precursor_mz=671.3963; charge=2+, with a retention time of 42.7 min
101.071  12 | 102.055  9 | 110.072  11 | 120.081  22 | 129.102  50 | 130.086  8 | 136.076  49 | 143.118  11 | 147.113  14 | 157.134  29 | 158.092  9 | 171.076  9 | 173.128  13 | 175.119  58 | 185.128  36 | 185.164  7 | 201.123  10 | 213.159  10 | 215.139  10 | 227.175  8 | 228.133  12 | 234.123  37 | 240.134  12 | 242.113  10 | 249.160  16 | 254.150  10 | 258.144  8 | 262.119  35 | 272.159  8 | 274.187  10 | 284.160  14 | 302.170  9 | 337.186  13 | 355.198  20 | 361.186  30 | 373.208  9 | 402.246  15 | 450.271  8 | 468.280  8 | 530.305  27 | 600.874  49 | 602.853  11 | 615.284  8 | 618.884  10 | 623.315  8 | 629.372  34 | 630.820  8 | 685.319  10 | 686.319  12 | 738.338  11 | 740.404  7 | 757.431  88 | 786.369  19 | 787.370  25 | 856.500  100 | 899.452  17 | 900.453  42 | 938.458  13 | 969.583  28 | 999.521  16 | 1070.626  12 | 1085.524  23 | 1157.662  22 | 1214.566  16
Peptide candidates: {"LASTLVQVQQVR": "99%"}
Mods: none | Formula: C58H104N18O18 | Monoisotopic mass: 1340.7776 Da | Precursor error: +0.3 ppm | Intensity explained: 47% | Bonds covered: 10 of 11 | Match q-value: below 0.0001 | Organism: Homo sapiens
Fragment ions:
101.071  12 = imm Q | 102.055  9 = n/a | 110.072  11 = n/a | 120.081  22 = n/a | 129.102  50 = n/a | 130.086  8 = n/a | 136.076  49 = n/a | 143.118  11 = n/a | 147.113  14 = n/a | 157.134  29 = a2 | 158.092  9 = y1-17 | 171.076  9 = n/a | 173.128  13 = n/a | 175.119  58 = y1 | 185.128  36 = b2 | 185.164  7 = LV-28 internal | 201.123  10 = n/a | 213.159  10 = LV internal | 215.139  10 = TL internal | 227.175  8 = n/a | 228.133  12 = VQ internal | 234.123  37 = n/a | 240.134  12 = n/a | 242.113  10 = n/a | 249.160  16 = n/a | 254.150  10 = b3-18 | 258.144  8 = n/a | 262.119  35 = n/a | 272.159  8 = b3 | 274.187  10 = y2 | 284.160  14 = STL-18 internal | 302.170  9 = STL internal | 337.186  13 = n/a | 355.198  20 = b4-18 | 361.186  30 = n/a | 373.208  9 = b4 | 402.246  15 = y3 | 450.271  8 = n/a | 468.280  8 = b5-18 | 530.305  27 = y4 | 600.874  49 = n/a | 602.853  11 = n/a | 615.284  8 = n/a | 618.884  10 = n/a | 623.315  8 = n/a | 629.372  34 = y5 | 630.820  8 = n/a | 685.319  10 = n/a | 686.319  12 = n/a | 738.338  11 = n/a | 740.404  7 = y6-17 | 757.431  88 = y6 | 786.369  19 = n/a | 787.370  25 = n/a | 856.500  100 = y7 | 899.452  17 = n/a | 900.453  42 = n/a | 938.458  13 = n/a | 969.583  28 = y8 | 999.521  16 = n/a | 1070.626  12 = y9 | 1085.524  23 = n/a | 1157.662  22 = y10 | 1214.566  16 = n/a
Apparently also in the isolation window: KEFSIDVGYER (2+, m/z 671.84): b2 = 258.144 | y5 = 623.315 | y6 = 738.338 | y8 = 938.458 | y9 = 1085.524 | y10 = 1214.566

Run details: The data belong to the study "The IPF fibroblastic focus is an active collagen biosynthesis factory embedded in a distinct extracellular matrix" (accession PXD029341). The sample material stems from Homo sapiens. Sample conditions: material: lung tissue, laser capture microdissected; clinical group: non-fibrotic control. Enzymatic digestion was performed using trypsin. Spectra were recorded on Q Exactive HF using HCD fragmentation.